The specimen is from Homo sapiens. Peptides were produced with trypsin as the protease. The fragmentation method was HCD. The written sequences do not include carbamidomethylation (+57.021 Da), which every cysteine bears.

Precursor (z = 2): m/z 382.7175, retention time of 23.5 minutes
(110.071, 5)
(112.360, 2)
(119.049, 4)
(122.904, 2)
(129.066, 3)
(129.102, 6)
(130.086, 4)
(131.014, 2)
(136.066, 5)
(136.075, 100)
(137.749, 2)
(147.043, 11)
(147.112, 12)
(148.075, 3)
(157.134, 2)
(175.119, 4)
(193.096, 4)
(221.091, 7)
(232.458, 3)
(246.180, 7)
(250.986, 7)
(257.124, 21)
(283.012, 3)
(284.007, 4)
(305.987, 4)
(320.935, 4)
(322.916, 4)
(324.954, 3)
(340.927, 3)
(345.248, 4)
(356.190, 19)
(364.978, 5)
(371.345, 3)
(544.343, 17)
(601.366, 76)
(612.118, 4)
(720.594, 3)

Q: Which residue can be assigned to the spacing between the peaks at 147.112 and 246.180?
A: The residue matching the gap of 99.068 is valine (V), residue mass 99.068.

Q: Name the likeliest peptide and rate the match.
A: YGAQVVK [very strong, 98%]

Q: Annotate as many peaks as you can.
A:
136.075	imm(Y)
601.366	y6
257.124	int GAQ
356.190	int GAQV
544.343	y5
147.112	y1
246.180	y2
221.091	b2
129.102	y1-18
193.096	a2
130.086	y1-17
345.248	y3
129.066	int GA